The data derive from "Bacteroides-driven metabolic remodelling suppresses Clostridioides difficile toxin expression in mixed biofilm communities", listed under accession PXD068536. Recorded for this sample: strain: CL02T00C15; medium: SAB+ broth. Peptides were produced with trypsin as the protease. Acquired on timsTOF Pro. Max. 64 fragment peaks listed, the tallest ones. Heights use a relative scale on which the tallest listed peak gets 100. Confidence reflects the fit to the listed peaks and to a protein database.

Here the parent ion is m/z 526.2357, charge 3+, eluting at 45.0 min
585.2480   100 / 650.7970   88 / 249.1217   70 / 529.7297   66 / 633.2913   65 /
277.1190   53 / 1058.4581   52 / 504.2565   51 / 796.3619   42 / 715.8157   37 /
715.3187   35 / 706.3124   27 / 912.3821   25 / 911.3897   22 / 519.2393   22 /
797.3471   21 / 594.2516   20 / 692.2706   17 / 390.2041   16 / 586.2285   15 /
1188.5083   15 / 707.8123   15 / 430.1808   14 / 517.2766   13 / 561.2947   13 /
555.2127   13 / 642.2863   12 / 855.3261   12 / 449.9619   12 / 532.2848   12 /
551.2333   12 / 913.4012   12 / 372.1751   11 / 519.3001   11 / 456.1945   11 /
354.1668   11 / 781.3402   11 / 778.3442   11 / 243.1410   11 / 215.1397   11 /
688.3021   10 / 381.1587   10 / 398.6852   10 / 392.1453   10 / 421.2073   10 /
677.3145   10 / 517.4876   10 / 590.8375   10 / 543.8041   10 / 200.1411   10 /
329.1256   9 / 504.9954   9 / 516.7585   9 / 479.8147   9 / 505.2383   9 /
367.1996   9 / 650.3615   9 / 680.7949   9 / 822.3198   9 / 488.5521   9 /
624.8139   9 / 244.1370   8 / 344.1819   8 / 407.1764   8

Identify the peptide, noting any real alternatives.
FELEFDYEHYGK
Reliability: 99%

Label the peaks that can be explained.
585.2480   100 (y9-18^2+) / 650.7970   88 (y10^2+) / 249.1217   70 (a2) / 529.7297   66 (y8^2+) / 633.2913   65 (y5) /
277.1190   53 (b2) / 1058.4581   52 (y8) / 504.2565   51 (y4) / 796.3619   42 (y6) / 715.8157   37 (y11^2+ 13C) /
715.3187   35 (y11^2+) / 706.3124   27 (y11-18^2+) / 912.3821   25 (?) / 911.3897   22 (y7) / 519.2393   22 (b4) /
797.3471   21 (?) / 594.2516   20 (y9^2+) / 692.2706   17 (?) / 390.2041   16 (b3) / 586.2285   15 (?) /
1188.5083   15 (?) / 707.8123   15 (?) / 430.1808   14 (?) / 517.2766   13 (?) / 561.2947   13 (?) /
555.2127   13 (EFDY internal) / 642.2863   12 (y10-17^2+) / 855.3261   12 (?) / 449.9619   12 (?) / 532.2848   12 (?) /
551.2333   12 (?) / 913.4012   12 (?) / 372.1751   11 (ELE internal) / 519.3001   11 (?) / 456.1945   11 (y7^2+) /
354.1668   11 (ELE-18 internal) / 781.3402   11 (b6) / 778.3442   11 (y6-18) / 243.1410   11 (?) / 215.1397   11 (?) /
688.3021   10 (?) / 381.1587   10 (?) / 398.6852   10 (y6^2+) / 392.1453   10 (EFD internal) / 421.2073   10 (?) /
677.3145   10 (?) / 517.4876   10 (?) / 590.8375   10 (?) / 543.8041   10 (?) / 200.1411   10 (?) /
329.1256   9 (?) / 504.9954   9 (?) / 516.7585   9 (?) / 479.8147   9 (?) / 505.2383   9 (?) /
367.1996   9 (y3) / 650.3615   9 (?) / 680.7949   9 (?) / 822.3198   9 (?) / 488.5521   9 (?) /
624.8139   9 (?) / 244.1370   8 (?) / 344.1819   8 (?) / 407.1764   8 (?)

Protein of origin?
PCMD domain-containing protein (RVH45_19965, A0AAE4LX53), residues 328 to 339; number of other genes with the same peptide: 2.

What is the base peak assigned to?
The annotation at m/z 585.2480 is y9-18^2+, which stands for the last 9 residues (EFDYEHYGK), charge 2+ after loss of water.